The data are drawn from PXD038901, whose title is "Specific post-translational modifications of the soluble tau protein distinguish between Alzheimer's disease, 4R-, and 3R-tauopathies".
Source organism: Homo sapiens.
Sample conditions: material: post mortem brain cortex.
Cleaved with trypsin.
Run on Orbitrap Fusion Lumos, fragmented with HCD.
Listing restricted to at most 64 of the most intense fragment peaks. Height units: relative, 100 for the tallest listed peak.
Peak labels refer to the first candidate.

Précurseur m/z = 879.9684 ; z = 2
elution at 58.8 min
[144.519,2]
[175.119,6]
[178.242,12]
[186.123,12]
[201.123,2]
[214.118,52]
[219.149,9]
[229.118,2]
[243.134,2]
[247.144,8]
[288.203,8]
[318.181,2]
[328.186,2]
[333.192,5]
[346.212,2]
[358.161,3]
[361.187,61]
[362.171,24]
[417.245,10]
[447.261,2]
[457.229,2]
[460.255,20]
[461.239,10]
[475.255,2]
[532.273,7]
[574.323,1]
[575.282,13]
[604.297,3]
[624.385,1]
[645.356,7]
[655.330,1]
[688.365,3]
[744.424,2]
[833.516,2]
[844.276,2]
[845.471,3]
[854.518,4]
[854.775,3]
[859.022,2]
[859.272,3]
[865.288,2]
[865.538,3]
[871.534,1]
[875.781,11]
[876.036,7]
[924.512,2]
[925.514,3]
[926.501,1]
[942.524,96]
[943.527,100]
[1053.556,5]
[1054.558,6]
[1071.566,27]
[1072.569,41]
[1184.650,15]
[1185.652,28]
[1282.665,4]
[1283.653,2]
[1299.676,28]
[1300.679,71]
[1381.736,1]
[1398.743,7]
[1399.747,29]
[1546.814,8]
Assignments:
943.527,y8 M+1
942.524,y8
361.187,b3
214.118,b2
1299.676,y11
1071.566,y9
362.171,internal FVD
460.255,b4
1184.650,y10
575.282,b5
186.123,a2
461.239,internal VFVD
417.245,y3
219.149,internal VF-28
288.203,y2
247.144,internal VF
645.356,y5
1398.743,y12
532.273,y4
1054.558,y9-18 M+1
175.119,y1
1053.556,y9-18
333.192,a3
358.161,internal DLE
845.471,y7
688.365,b6
924.512,y8-18
201.123,internal TV
243.134,internal LE
475.255,internal FVDL
229.118,internal DL
328.186,internal VDL
744.424,y6
346.212,internal VFV
457.229,internal VDLE
655.330,internal PTVIDE
Peptide: [+43.0058]-AVFVDLEPTVIDEIR (confidence 90%)
PTMs: carbamylation on the N-terminus | Elemental formula: C79H127N19O26 | Theoretical neutral mass: 1757.9200 Da | Share of listed intensity explained: 69% | Cleavages seen: 13 of 14 | From protein: Tubulin alpha-4A chain (TUBA4A, P68366) | Residues: 65-79 | Species: Homo sapiens